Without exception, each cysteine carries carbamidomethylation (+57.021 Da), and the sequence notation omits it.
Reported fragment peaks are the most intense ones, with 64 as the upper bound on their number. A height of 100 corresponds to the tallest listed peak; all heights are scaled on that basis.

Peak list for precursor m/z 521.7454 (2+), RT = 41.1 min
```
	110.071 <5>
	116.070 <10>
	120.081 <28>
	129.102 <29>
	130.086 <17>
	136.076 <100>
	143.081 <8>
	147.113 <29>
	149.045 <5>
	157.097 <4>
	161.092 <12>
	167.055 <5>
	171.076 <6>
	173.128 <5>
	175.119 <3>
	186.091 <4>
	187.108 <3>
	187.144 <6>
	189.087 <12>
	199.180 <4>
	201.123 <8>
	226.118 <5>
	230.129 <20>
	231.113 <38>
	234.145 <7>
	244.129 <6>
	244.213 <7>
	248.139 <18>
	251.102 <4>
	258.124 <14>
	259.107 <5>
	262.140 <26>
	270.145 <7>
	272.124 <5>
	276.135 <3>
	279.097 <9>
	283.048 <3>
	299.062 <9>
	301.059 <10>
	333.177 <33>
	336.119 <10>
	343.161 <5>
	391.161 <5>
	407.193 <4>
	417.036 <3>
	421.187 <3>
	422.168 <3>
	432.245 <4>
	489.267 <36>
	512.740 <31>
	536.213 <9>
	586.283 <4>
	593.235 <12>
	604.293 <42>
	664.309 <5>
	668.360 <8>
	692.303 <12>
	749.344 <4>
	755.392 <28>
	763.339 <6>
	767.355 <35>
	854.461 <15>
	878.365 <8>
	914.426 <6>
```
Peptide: QFYDGVADK
P(correct): 99%
Elemental formula: C47H67N11O16 | Precursor mass error: -0.5 ppm | Cleavages seen: 8 of 8 | From protein: Protein transport protein SEC23 (EHI_008730, A0A8U0WPW4) | Protein's organism: Entamoeba histolytica
Ion assignments: 147.113 y1+; 262.140 y2+; 333.177 y3+; 432.245 y4+; 489.267 y5+; 604.293 y6+; 767.355 y7+; 914.426 y8+; 276.135 b2+; 129.102 y1-H2O+; 130.086 y1-NH3+; 244.129 y2-H2O+; 586.283 y6-H2O+; 749.344 y7-H2O+; 258.124 b2-H2O+; 259.107 b2-NH3+; 421.187 b3-H2O+; 422.168 b3-NH3+; 536.213 b4-H2O+; 593.235 b5-H2O+; 692.303 b6-H2O+; 763.339 b7-H2O+; 878.365 b8-H2O+; 248.139 a2+; 512.740 p-H2O++; 157.097 internal-GV; 251.102 internal-YD-CO; 272.124 internal-DGV; 279.097 internal-YD; 336.119 internal-YDG; 343.161 internal-DGVA; 120.081 imm(F); 136.076 imm(Y)

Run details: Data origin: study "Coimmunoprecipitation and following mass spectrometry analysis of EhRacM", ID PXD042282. Organism: Entamoeba histolytica HM-1:IMSS. Sample details: strain: HM-1:IMSS; material: trophozoites; genotype: HA-EhRacM overexpression; treatment: DSP crosslinking; medium: BIS medium; extract: anti-HA co-immunoprecipitation eluate. Enzymatic digestion was performed using trypsin. Instrument of acquisition: Orbitrap Fusion Lumos.